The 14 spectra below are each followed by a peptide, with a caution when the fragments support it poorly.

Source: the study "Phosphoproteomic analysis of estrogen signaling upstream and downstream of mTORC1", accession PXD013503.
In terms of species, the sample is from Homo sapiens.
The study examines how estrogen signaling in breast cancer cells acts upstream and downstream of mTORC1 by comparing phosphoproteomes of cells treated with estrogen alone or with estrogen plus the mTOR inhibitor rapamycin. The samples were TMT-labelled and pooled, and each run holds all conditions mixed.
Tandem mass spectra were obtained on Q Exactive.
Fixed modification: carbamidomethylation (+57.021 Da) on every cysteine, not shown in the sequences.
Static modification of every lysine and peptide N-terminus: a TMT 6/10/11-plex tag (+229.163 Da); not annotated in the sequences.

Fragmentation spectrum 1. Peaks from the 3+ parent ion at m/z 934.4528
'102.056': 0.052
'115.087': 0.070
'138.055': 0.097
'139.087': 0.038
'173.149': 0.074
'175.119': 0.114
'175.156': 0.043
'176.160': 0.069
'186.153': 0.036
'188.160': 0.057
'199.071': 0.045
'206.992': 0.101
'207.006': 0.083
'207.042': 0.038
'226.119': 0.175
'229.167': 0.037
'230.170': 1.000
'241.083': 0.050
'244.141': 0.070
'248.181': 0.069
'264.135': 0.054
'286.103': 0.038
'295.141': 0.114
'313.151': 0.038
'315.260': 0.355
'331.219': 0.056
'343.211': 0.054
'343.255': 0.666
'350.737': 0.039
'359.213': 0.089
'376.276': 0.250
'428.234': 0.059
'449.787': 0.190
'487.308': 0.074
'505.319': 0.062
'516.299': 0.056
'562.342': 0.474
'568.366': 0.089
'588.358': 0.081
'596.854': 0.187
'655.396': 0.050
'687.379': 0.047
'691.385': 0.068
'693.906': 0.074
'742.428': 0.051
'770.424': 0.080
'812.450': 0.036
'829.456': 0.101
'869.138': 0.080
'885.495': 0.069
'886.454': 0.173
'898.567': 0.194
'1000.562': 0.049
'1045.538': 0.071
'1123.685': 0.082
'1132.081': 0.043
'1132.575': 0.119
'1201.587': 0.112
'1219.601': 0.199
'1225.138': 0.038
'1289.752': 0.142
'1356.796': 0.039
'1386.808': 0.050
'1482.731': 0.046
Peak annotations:
175.119 y1 +R
343.255 b1 +L
568.366 b3 +PQ
655.396 b4 +S
742.428 b5 +S
829.456 b6 +S
1045.538 b8 +SE
1132.575 b9 +S
1219.601 b10 +S
244.141 y2-H3PO4
343.211 y3-H3PO4
350.737 y4-H3PO4(2+)
898.567 y6-H3PO4
449.787 y6-H3PO4(2+)
1123.685 y8-H3PO4
562.342 y8-H3PO4(2+)
1201.587 b10-H2O
1482.731 b13-H3PO4
315.260 a1
226.119 int PQ
295.141 int PQS-H2O
313.151 int PQS
102.056 imm(E)
230.170 tag ion
Interpretation: LPQSSSSESSPPS[Phospho]PQPTKVS[Phospho]R (95%)
Backbone bonds with an ion: 9 of 20 | Protein match: Serine/arginine repetitive matrix protein 2 (SRRM2, Q9UQ35) | Location: 412-432 | Species: Homo sapiens | Residues the ladder does not order: P2-Q3, S7-E8, P11-S20

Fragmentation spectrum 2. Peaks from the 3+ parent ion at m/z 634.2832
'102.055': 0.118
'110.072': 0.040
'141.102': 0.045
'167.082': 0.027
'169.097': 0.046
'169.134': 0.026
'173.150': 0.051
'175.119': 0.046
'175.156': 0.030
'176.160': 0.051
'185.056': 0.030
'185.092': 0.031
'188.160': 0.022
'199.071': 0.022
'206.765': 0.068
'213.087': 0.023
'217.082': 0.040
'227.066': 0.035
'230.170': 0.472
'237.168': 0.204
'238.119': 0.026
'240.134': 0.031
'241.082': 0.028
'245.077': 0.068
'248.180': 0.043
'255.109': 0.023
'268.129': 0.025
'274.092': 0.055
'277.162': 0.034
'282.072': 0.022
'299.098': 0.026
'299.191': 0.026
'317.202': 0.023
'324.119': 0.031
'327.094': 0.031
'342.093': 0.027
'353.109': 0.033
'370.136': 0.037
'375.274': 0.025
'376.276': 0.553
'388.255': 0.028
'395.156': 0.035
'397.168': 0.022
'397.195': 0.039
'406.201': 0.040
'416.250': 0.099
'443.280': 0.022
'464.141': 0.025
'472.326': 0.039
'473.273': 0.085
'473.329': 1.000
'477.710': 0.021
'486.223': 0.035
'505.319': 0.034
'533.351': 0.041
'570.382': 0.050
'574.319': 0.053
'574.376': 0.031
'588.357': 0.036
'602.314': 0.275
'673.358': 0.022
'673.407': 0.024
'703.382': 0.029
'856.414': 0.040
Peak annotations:
376.276 y1 +K
473.329 y2 +P
237.168 y2(2+)
588.357 y3 +D
703.382 y4 +D
416.250 b1 +W
473.273 b2 +G
602.314 b3 +E
856.414 b6-H3PO4
388.255 a1
574.319 a3
185.092 int DP-CO
213.087 int DP
217.082 int DE-CO
227.066 int DE-H2O
245.077 int DE
102.055 imm(E)
230.170 tag ion
Interpretation: WGEAS[Phospho]NDEDDPK (99%)
Backbone bonds with an ion: 7 of 11 | Protein match: snRNA-activating protein complex subunit 4 (SNAPC4, Q5SXM2) | Location: 64-75 | Species: Homo sapiens | Residues the ladder does not order: A4-E8

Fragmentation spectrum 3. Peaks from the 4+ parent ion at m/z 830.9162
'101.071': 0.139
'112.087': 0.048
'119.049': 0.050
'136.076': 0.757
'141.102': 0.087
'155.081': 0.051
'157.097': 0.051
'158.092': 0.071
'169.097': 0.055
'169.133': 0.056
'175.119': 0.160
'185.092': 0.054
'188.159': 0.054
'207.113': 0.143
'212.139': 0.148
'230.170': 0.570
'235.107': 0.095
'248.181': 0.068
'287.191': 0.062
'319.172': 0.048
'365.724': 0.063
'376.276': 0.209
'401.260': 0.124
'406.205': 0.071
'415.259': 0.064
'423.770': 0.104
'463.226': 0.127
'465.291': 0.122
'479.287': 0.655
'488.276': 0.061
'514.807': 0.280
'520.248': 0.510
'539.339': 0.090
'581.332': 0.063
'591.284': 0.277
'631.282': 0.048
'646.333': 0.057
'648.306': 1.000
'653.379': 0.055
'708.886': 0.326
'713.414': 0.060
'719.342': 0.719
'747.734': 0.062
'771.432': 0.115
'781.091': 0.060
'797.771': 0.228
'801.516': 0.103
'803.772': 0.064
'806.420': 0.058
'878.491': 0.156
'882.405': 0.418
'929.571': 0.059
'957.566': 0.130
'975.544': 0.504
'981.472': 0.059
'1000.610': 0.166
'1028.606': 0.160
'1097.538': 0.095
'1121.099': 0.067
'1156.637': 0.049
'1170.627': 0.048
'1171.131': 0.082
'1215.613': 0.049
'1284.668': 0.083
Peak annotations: no ion series assigned
Interpretation: none found

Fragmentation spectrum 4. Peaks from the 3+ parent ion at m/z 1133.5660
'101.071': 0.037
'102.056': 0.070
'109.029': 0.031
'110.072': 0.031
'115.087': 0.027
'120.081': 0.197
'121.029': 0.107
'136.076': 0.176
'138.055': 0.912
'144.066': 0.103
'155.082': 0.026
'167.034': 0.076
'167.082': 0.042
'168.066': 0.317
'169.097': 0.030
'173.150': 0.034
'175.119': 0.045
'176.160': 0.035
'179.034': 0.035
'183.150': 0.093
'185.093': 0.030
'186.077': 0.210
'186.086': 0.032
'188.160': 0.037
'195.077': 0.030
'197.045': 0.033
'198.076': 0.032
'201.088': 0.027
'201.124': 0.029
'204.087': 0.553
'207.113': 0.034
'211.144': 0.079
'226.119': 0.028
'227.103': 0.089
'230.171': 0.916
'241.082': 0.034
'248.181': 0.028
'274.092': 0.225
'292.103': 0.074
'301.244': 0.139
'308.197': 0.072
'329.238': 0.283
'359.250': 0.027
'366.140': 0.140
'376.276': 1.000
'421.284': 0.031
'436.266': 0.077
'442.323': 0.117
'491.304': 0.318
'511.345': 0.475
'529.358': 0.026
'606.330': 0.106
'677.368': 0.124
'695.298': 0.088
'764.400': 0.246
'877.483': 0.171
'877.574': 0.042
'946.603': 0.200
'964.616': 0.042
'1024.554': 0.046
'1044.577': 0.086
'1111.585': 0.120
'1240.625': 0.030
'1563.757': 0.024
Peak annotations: no ion series assigned
Interpretation: unassigned

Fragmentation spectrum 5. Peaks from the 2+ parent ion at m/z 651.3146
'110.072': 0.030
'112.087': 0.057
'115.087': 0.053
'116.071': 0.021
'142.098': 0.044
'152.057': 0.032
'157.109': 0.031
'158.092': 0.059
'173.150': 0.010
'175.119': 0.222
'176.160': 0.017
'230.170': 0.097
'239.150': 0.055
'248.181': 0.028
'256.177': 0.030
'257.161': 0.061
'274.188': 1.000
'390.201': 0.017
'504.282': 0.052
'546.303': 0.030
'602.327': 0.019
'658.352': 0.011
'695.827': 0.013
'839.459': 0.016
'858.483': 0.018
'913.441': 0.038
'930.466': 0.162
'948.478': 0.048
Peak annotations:
175.119 y1 +R
274.188 y2 +V
390.201 b1 +C
546.303 b2 +R
157.109 y1-H2O
158.092 y1-NH3
256.177 y2-H2O
257.161 y2-NH3
658.352 y6-H3PO4
930.466 b6-H3PO4
602.327 p-H3PO4(2+)
112.087 imm(R-NH3)
230.170 tag ion
Interpretation: CRS[Phospho]LSDVR (70%) or CRSLS[Phospho]DVR (30%)
The site of the modification is ambiguous.
Protein match: Proline-rich transmembrane protein 3 (PRRT3, Q5FWE3) | Location: 872-879 | Species: Homo sapiens

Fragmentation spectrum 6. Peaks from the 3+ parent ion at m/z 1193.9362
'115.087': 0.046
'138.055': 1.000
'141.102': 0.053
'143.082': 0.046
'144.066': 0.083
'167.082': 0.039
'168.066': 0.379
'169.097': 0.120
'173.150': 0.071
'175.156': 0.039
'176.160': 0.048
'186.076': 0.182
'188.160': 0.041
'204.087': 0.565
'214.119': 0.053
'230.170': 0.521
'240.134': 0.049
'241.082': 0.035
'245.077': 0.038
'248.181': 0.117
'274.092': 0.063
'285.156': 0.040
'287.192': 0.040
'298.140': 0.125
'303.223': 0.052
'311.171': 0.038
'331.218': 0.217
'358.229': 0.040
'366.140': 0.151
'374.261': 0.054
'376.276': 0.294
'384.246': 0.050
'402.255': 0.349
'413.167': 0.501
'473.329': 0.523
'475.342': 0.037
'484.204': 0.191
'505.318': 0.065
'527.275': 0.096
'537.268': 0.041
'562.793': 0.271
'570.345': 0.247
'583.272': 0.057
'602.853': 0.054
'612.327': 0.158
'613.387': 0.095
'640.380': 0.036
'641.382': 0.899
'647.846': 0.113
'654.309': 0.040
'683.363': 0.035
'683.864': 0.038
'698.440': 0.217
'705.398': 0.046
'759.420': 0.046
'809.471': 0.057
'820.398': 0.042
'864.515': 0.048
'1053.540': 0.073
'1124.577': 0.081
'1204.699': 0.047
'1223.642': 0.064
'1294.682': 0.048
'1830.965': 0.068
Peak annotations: no ion series assigned
Interpretation: unidentified

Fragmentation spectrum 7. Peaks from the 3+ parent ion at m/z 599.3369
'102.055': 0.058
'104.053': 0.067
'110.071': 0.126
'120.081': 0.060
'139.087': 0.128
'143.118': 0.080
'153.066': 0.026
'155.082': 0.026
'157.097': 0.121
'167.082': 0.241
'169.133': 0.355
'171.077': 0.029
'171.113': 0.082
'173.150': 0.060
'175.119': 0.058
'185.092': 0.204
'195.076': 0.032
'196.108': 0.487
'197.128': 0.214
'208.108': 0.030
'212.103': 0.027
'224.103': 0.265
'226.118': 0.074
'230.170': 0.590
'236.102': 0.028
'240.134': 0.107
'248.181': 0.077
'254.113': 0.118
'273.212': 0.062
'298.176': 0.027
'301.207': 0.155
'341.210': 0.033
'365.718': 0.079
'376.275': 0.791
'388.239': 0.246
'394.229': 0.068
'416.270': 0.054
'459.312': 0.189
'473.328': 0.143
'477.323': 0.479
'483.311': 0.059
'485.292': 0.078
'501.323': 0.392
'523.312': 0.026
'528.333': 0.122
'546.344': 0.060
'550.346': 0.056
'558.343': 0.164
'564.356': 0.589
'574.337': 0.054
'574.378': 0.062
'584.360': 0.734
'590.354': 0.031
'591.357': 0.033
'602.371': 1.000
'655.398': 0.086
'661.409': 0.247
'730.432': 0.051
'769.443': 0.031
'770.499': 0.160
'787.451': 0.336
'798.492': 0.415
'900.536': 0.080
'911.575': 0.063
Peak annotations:
376.275 y1 +K
477.323 y2 +T
564.356 y3 +S
661.409 y4 +P
301.207 b1 +A
388.239 b2 +S
501.323 b3 +I
602.371 b4 +T
798.492 b6 +PV
911.575 b7 +L
459.312 y2-H2O
546.344 y3-H2O
730.432 y5-H3PO4
365.718 y5-H3PO4(2+)
787.451 y6-H3PO4
394.229 y6-H3PO4(2+)
900.536 y7-H3PO4
483.311 b3-H2O
584.360 b4-H2O
273.212 a1
473.328 a3
574.378 a4
770.499 a6
143.118 int LG-CO
157.097 int PS-CO
167.082 int PS-H2O
169.133 int PV-CO
171.113 int LG
185.092 int PS
197.128 int PV
298.176 int TPV
230.170 tag ion
Interpretation: ASITPVLGS[Phospho]PSTK (99%)
Backbone bonds with an ion: 10 of 12 | Protein match: Protein FAM13B (FAM13B, Q9NYF5) | Location: 752-764 | Species: Homo sapiens | Residues the ladder does not order: P5-V6, G8-S9

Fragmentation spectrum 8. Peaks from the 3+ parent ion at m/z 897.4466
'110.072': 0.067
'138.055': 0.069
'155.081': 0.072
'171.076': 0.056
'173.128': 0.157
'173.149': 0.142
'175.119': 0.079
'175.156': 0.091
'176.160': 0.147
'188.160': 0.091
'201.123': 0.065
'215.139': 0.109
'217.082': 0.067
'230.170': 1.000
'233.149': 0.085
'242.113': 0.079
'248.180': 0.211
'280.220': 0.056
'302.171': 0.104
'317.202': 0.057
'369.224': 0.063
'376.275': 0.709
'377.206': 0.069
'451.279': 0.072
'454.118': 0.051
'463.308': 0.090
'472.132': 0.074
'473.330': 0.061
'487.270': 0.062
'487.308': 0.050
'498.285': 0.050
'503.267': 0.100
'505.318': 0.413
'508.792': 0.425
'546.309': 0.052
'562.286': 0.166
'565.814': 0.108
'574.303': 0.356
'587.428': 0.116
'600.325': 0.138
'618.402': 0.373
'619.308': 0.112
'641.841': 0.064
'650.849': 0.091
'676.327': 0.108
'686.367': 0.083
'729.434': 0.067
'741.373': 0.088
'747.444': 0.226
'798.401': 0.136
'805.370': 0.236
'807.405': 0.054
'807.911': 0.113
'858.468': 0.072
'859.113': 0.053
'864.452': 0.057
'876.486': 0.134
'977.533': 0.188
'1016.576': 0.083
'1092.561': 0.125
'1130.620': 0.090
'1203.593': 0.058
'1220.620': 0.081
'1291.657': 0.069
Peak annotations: no ion series assigned
Interpretation: none found

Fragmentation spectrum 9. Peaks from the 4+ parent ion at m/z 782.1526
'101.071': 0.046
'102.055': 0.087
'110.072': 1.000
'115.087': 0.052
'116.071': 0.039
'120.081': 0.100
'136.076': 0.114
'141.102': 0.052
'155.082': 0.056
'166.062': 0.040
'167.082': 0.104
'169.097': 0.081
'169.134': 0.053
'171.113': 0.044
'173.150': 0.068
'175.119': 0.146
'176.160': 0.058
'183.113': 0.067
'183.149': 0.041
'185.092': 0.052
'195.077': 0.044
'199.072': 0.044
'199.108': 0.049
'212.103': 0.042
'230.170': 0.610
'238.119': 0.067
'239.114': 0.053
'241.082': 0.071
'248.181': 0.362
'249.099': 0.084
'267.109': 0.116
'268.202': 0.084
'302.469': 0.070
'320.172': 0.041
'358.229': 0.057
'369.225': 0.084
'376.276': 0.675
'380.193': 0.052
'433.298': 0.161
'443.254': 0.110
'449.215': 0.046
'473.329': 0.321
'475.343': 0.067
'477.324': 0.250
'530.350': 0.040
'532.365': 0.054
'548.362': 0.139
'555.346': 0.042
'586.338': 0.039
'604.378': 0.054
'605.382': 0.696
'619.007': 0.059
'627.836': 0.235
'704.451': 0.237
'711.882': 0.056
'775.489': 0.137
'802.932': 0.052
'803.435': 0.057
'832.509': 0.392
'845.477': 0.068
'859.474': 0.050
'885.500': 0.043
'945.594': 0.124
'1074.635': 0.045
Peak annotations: no ion series assigned
Interpretation: no reliable match

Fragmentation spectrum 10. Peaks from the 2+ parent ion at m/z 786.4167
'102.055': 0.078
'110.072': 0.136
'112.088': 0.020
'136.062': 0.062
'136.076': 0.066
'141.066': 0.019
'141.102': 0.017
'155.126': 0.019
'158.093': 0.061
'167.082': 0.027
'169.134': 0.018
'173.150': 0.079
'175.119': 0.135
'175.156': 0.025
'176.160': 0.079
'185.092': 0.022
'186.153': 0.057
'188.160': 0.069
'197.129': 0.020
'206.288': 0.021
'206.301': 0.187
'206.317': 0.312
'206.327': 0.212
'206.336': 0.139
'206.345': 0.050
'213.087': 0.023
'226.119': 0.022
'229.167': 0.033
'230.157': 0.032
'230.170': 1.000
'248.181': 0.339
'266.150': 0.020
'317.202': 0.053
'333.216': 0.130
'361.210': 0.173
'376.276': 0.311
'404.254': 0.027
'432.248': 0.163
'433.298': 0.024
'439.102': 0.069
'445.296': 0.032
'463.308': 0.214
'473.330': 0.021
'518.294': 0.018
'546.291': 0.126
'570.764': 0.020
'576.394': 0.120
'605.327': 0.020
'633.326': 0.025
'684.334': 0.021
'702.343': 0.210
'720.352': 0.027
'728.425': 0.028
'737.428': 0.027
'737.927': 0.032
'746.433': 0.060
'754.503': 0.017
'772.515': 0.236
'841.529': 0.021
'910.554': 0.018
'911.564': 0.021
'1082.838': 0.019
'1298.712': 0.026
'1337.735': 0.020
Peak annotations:
376.276 y1 +K
463.308 y2 +S
576.394 y3 +L
772.515 y5 +PV
361.210 b1 +M
432.248 b2 +A
546.291 b3 +N
633.326 b4 +S
445.296 y2-H2O
754.503 y5-H2O
841.529 y6-H3PO4
702.343 b5-H3PO4
333.216 a1
404.254 a2
518.294 a3
605.327 a4
737.428 p-H3PO4(2+)
230.170 tag ion
737.927 p-H3PO4(2+) iso1
Interpretation: MANSS[Phospho]PVLSK (99%)
Backbone bonds with an ion: 8 of 9 | Protein match: Pre-mRNA-splicing factor CWC25 homolog (CWC25, Q9NXE8) | Location: 214-223 | Species: Homo sapiens | Residues the ladder does not order: P6-V7

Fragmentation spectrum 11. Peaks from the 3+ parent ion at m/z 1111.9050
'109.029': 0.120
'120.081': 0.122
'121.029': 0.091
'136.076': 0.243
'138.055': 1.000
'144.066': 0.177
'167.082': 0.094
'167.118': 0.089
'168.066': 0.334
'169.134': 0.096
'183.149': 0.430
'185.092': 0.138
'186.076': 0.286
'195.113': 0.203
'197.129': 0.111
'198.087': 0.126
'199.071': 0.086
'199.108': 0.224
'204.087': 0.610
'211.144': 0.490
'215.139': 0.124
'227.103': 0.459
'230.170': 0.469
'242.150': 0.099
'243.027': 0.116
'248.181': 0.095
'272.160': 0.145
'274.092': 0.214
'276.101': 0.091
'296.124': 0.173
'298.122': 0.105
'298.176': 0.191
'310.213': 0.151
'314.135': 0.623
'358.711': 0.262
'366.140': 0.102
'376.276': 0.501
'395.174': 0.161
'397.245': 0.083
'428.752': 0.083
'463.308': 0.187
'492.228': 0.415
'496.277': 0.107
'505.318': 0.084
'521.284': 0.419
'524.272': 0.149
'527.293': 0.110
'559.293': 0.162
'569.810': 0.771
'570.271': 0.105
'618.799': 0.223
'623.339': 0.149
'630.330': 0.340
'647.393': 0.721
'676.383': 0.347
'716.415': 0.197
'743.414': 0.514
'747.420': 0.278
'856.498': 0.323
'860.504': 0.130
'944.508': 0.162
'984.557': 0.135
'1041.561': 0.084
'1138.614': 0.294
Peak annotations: no ion series assigned
Interpretation: no confident match

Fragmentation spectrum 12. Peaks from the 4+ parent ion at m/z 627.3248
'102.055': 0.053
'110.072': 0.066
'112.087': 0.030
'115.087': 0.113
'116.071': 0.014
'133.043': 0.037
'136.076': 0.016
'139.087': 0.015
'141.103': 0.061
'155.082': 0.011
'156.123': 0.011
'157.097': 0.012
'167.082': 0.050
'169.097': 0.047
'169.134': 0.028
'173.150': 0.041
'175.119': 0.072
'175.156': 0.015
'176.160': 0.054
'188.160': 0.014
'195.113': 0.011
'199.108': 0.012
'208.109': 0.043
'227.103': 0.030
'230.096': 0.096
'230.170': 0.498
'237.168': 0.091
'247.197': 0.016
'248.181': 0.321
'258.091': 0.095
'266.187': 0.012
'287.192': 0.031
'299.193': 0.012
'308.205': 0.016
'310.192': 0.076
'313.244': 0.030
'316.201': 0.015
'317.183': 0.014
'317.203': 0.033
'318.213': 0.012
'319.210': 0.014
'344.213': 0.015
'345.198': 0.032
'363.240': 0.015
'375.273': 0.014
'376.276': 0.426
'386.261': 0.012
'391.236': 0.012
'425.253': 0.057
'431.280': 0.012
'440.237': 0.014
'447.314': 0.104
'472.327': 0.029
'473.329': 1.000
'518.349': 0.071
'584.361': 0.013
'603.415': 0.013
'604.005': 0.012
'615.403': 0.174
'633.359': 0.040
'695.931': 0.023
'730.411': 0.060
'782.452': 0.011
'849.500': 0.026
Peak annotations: no ion series assigned
Interpretation: none found

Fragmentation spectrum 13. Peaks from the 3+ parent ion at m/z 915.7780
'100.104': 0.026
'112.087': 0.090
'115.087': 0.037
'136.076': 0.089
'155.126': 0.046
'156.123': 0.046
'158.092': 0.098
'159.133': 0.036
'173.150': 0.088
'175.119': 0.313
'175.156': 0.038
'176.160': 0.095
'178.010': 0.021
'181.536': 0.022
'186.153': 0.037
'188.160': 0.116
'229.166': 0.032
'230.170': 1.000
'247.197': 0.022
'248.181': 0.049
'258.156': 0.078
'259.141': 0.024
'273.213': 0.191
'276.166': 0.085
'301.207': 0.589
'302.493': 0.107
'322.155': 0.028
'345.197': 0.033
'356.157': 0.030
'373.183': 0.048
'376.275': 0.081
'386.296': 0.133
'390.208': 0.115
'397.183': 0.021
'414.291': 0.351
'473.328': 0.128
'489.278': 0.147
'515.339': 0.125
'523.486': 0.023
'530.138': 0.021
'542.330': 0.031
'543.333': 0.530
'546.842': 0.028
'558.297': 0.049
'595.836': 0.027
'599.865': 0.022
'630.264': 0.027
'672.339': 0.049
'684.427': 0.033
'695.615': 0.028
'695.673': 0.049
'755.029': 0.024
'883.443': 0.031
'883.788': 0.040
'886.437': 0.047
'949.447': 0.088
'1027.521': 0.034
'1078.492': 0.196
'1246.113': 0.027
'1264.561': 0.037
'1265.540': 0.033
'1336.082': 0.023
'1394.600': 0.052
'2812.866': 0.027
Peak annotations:
175.119 y1 +R
276.166 y2 +T
390.208 y3 +N
489.278 y4 +V
301.207 b1 +A
414.291 b2 +I
543.333 b3 +E
158.092 y1-NH3
258.156 y2-H2O
259.141 y2-NH3
373.183 y3-NH3
558.297 y5-H3PO4
672.339 y6-H3PO4
949.447 y8-H3PO4
1078.492 y9-H3PO4
1264.561 y11-H3PO4
273.213 a1
386.296 a2
515.339 a3
112.087 imm(R-NH3)
136.076 imm(Y)
230.170 tag ion
Interpretation: AIEPQKEEADENYNS[Phospho]VNTR (99%)
Backbone bonds with an ion: 7 of 18 | Protein match: Syntaxin-4 (STX4, Q12846) | Location: 103-121 | Species: Homo sapiens | Residues the ladder does not order: P4-S15

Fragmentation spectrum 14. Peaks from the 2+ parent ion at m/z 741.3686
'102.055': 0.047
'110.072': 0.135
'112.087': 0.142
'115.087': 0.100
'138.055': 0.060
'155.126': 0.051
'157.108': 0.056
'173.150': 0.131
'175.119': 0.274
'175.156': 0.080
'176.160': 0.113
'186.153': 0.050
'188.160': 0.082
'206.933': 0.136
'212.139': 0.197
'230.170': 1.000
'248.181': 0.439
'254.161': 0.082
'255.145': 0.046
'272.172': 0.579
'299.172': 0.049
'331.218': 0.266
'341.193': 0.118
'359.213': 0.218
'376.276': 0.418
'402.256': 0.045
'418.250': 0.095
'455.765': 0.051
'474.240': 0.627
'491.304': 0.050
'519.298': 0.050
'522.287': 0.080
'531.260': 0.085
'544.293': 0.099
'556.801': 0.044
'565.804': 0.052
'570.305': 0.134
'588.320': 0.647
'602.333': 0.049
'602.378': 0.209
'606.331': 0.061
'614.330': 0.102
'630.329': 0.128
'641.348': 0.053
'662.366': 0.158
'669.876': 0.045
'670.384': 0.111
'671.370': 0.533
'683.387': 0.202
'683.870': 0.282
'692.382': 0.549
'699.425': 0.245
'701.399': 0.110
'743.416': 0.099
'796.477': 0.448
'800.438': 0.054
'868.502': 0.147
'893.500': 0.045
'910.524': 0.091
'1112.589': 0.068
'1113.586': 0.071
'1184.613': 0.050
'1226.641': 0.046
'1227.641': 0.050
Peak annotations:
175.119 y1 +R
272.172 y2 +P
359.213 b1 +E
474.240 b2 +D
531.260 b3 +G
630.329 b4 +V
743.416 b5 +L
800.438 b6 +G
522.287 b8(2+) +SR
157.108 y1-H2O
254.161 y2-H2O
255.145 y2-NH3
341.193 y3-H3PO4
641.348 y6-H3PO4
910.524 y9-H3PO4
455.765 y9-H3PO4(2+)
1112.589 b9-H3PO4
556.801 b9-H3PO4(2+)
331.218 a1
602.333 a4
692.382 p-H3PO4(2+)
102.055 imm(E)
112.087 imm(R-NH3)
230.170 tag ion
1113.586 b9-H3PO4 iso1
Interpretation: EDGVLGSRS[Phospho]PR (99%)
Backbone bonds with an ion: 9 of 10 | Protein match: Protein FAM193A (FAM193A, P78312) | Location: 375-385 | Species: Homo sapiens | Residues the ladder does not order: S7-R8